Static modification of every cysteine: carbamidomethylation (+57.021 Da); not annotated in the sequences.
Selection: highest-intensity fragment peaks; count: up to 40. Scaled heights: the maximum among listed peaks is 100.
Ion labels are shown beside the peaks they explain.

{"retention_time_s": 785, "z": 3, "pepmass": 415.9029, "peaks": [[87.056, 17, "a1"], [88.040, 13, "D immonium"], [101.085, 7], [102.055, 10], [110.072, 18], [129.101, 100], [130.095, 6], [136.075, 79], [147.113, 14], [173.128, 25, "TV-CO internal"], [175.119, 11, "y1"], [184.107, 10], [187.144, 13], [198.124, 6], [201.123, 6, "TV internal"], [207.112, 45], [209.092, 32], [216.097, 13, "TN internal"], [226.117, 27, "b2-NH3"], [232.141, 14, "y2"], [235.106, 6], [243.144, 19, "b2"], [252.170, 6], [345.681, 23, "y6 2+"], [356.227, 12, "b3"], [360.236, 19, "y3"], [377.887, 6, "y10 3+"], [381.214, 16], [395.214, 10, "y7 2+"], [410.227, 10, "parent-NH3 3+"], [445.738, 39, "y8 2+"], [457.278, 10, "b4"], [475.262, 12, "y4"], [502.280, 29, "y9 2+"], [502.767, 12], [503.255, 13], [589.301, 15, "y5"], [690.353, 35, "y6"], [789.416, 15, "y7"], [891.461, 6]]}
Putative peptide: NKITVTNDKGR
Est. probability: 0.99
Modifications: none | Calculated monoisotopic mass: 1244.6837 Da | Precursor error: +2.5 ppm | From protein: (wild Malaysian banana) hypothetical protein (GSMUA_72840.1, A0A804I416) | Location: 505-515 | Precursor neutral mass: 1244.687 Da

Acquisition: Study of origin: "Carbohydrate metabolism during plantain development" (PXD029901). The sample originates from Musa AAB Group. Sample conditions: material: fruit pulp; extract: phenol extraction, ammonium acetate precipitation, tryptic digest. The enzyme used for digestion was trypsin. MS used: Q Exactive.